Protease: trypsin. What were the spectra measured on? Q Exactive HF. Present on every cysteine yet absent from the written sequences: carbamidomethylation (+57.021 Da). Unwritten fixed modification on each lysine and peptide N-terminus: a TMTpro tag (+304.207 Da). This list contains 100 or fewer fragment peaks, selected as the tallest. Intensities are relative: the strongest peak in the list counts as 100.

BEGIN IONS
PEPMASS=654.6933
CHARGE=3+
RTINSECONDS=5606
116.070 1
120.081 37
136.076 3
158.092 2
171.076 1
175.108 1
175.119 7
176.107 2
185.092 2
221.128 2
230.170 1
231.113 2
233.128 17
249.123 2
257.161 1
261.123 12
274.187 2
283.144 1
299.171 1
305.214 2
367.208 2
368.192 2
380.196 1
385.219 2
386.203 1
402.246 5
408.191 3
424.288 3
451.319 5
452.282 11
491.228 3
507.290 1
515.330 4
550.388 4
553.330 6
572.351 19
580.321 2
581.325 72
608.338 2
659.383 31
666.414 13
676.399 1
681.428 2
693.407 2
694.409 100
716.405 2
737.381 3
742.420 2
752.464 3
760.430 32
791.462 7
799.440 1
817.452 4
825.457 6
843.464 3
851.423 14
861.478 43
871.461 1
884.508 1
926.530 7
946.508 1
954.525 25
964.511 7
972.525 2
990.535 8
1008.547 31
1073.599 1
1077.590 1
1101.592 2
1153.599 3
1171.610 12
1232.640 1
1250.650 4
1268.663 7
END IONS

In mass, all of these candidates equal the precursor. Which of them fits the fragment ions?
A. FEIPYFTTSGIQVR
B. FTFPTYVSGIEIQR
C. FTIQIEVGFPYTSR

FEIPYFTTSGIQVR, listed as A. Matches (b and y ions) = 17 for A, 3 for B and 4 for C.

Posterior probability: 0.99
Explained peaks: 175.119 = y1 | 274.187 = y2 | 402.246 = y3 | 515.330 = y4 | 572.351 = y5 | 659.383 = y6 | 760.430 = y7 | 861.478 = y8 | 1008.547 = y9 | 1171.610 = y10 | 1268.663 = y11 | 452.282 = b1 | 581.325 = b2 | 694.409 = b3 | 791.462 = b4 | 954.525 = b5 | 1101.592 = b6 | 158.092 = y1-NH3 | 257.161 = y2-NH3 | 385.219 = y3-NH3 | 742.420 = y7-H2O | 843.464 = y8-H2O | 990.535 = y9-H2O | 1153.599 = y10-H2O | 1250.650 = y11-H2O | 676.399 = b3-H2O | 424.288 = a1 | 553.330 = a2 | 666.414 = a3 | 926.530 = a5 | 1073.599 = a6 | 221.128 = internal-FT-CO | 231.113 = internal-FT-H2O | 233.128 = internal-PY-CO | 249.123 = internal-FT | 261.123 = internal-PY | 299.171 = internal-GIQ | 386.203 = internal-SGIQ | 408.191 = internal-PYF | 120.081 = immonium F | 136.076 = immonium Y | 305.214 = tag ion